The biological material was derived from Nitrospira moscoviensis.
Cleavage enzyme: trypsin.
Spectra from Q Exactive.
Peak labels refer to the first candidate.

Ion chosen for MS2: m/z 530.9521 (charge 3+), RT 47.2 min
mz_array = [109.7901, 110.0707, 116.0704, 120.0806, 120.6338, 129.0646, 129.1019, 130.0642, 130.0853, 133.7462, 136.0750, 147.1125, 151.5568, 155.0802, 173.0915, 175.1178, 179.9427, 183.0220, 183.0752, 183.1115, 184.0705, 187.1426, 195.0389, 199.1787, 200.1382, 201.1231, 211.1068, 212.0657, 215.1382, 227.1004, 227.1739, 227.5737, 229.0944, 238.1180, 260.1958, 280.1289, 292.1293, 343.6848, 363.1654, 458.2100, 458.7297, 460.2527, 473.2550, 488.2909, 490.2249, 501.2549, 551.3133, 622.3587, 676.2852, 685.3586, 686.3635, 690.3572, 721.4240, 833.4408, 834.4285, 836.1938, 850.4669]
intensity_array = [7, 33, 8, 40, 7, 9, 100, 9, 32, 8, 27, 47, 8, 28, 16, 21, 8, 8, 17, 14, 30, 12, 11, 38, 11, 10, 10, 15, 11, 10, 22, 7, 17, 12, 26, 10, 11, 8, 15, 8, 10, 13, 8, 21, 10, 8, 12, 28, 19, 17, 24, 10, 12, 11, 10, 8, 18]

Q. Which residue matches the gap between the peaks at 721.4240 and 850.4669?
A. Here the gap is 129.0429, a match for glutamate (E) with its residue mass of 129.0426.

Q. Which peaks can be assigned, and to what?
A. 147.1125: y(1), 260.1958: y(2), 551.3133: y(4), 622.3587: y(5), 721.4240: y(6), 850.4669: y(7), 229.0944: b(2), 129.1019: y(1)-18, 130.0853: y(1)-17, 833.4408: y(7)-17, 212.0657: b(2)-17, 363.1654: internal AYQ, 136.0750: Y immonium

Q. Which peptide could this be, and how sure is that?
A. NNLEAAKEVAYQIK - firm, 99%

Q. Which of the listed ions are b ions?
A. b2.

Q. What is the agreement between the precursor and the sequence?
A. A theoretical m/z of 530.9544 puts the error at -4.3 ppm.

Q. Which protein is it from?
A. Ribonuclease G (rng, A0A0K2G8M1), residues 336 to 349.

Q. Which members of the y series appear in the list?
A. y1, y2, y4, y5, y6 and y7.